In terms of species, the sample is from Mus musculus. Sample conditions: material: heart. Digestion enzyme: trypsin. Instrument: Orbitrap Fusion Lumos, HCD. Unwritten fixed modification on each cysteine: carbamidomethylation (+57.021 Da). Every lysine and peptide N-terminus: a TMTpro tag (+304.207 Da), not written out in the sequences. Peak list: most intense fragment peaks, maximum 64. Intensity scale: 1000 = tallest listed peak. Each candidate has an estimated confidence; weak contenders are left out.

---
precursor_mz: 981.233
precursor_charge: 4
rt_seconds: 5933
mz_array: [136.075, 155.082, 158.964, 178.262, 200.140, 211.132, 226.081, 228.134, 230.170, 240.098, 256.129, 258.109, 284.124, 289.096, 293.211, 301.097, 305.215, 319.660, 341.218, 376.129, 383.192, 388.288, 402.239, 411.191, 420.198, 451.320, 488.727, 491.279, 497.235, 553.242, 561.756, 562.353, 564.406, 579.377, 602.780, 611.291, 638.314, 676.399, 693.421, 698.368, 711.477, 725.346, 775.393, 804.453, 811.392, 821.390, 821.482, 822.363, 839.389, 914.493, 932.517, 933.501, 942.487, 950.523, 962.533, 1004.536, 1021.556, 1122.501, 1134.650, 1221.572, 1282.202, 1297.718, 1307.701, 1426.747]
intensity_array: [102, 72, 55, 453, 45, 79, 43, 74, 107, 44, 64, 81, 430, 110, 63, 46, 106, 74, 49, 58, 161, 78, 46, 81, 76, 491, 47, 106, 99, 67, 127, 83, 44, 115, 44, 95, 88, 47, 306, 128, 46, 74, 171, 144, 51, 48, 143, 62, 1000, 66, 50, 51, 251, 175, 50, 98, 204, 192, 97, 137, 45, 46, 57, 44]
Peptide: GEM[Oxidation]SNPGEVCSALNLCQSLQEYLAEQNQK (99%)
Mods: oxidation on M3 | Elemental formula: C151[13C]14H267N41[15N]4O58S3 | Monoisotopic mass: 3920.8840 Da | Intensity explained: 68% | Bonds covered: 15 of 28 | Organism: Mus musculus | Measured neutral mass: 3920.903 Da | Residues the ladder does not order: G1-E2, P6-E8, C10-Q20
Fragment annotation:
immonium Y	136.08
int(PG)	155.08
int(LN-CO)	200.14
int(LN)	228.13
int(QE-H2O)	240.10
int(QE)	258.11
int(PGE)	284.12
int(CQ)	289.10
whole tag	305.22
int(LNL)	341.22
int(CQS)	376.13
int(PGEV)	383.19
y1	451.32
b2	491.28
y2-NH3	562.35
y2	579.38
b3	638.31
y3-NH3	676.40
y3	693.42
b4	725.35
b5-CH4SO	775.39
y4-NH3	804.45
a5	811.39
y4	821.48
b5-NH3	822.36
b5	839.39
y5-H2O	932.52
y5-NH3	933.50
y5	950.52
y6-NH3	1004.54
y6	1021.56
b8	1122.50
y7	1134.65
b9	1221.57
y8	1297.72
y9	1426.75